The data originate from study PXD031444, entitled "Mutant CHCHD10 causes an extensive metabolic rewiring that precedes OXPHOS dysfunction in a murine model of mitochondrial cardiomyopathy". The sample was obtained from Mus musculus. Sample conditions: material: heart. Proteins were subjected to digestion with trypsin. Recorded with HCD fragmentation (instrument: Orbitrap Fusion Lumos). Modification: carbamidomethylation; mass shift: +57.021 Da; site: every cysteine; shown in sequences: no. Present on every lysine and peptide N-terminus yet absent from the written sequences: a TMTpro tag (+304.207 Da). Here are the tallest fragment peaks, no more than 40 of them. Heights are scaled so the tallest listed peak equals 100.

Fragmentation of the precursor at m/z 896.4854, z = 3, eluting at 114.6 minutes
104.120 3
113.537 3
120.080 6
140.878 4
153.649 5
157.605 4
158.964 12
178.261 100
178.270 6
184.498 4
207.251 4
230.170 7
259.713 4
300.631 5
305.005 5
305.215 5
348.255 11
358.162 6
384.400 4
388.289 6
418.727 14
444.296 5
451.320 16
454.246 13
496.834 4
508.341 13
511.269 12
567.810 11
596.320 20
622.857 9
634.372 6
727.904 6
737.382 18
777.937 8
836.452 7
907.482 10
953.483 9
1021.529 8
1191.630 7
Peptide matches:
- GPYDVANLGLLFGLSENDGK: good, 90%
PTMs: only the fixed ones
Elemental formula: C109[13C]14H193N25[15N]4O37
Precursor error: -4.4 ppm
Intensity explained: 25%
Bond coverage: 8 of 19
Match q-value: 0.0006
Source protein: Ribonuclease P protein subunit p30 (Rpp30, O88796)
Protein positions: 199-218
Protein's organism: Mus musculus
Precursor neutral mass: 2686.434 Da
Fragment ions:
104.120 3 none
113.537 3 none
120.080 6 immonium F
140.878 4 none
153.649 5 none
157.605 4 none
158.964 12 none
178.261 100 none
178.270 6 none
184.498 4 none
207.251 4 none
230.170 7 none
259.713 4 none
300.631 5 none
305.005 5 none
305.215 5 intact tag
348.255 11 none
358.162 6 none
384.400 4 none
388.289 6 none
418.727 14 none
444.296 5 none
451.320 16 y1
454.246 13 none
496.834 4 none
508.341 13 y2
511.269 12 none
567.810 11 none
596.320 20 none
622.857 9 none
634.372 6 none
727.904 6 none
737.382 18 b4
777.937 8 none
836.452 7 b5
907.482 10 b6
953.483 9 y6
1021.529 8 b7
1191.630 7 b9